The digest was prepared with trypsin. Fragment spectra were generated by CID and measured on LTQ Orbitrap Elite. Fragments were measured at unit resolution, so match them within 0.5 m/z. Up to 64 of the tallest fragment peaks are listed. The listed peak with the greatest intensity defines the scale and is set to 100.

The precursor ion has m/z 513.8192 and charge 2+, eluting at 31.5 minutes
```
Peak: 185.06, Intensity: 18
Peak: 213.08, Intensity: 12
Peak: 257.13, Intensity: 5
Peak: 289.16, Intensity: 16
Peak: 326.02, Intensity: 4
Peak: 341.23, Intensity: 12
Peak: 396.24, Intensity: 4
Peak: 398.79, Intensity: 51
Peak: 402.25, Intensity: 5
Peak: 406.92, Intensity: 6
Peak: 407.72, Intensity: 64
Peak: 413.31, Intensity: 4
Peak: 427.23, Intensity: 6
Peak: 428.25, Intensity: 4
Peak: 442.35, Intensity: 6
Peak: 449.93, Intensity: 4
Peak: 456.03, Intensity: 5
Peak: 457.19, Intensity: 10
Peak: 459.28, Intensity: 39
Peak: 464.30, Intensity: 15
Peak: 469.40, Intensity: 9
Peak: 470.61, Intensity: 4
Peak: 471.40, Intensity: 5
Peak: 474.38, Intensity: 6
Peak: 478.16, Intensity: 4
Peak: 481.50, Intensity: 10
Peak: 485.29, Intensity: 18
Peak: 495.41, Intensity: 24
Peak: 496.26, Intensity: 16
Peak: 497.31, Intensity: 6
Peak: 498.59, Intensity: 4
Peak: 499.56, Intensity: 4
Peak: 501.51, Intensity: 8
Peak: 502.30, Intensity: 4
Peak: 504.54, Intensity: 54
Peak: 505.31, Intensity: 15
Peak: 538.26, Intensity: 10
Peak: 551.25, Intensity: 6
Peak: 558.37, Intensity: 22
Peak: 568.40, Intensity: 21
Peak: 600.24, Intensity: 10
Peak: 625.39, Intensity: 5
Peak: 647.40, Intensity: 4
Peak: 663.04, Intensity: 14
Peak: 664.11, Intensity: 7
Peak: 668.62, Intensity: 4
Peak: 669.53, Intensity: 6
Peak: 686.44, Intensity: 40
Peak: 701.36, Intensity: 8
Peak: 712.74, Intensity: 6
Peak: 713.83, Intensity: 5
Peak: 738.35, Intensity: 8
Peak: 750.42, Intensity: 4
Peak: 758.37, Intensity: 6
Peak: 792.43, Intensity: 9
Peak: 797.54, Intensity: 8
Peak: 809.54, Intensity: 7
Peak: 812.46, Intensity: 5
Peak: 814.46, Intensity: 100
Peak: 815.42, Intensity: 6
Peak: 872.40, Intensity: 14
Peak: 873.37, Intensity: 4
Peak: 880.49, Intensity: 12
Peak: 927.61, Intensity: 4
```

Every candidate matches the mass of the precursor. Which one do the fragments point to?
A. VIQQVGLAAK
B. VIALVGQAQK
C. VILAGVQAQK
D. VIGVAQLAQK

A: VIQQVGLAAK.

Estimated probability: 0.99
What each peak is:
m/z 289.16: y3
m/z 402.25: y4
m/z 459.28: y5
m/z 558.37: y6
m/z 686.44: y7
m/z 814.46: y8
m/z 407.72: y8^2
m/z 927.61: y9
m/z 464.30: y9^2
m/z 213.08: b2
m/z 341.23: b3
m/z 469.40: b4
m/z 568.40: b5
m/z 625.39: b6
m/z 809.54: b8
m/z 880.49: b9
m/z 442.35: y5-NH3
m/z 797.54: y8-NH3
m/z 551.25: b5-NH3
m/z 792.43: b8-NH3
m/z 185.06: a2
m/z 504.54: precursor-H2O^2
m/z 815.42: y8+i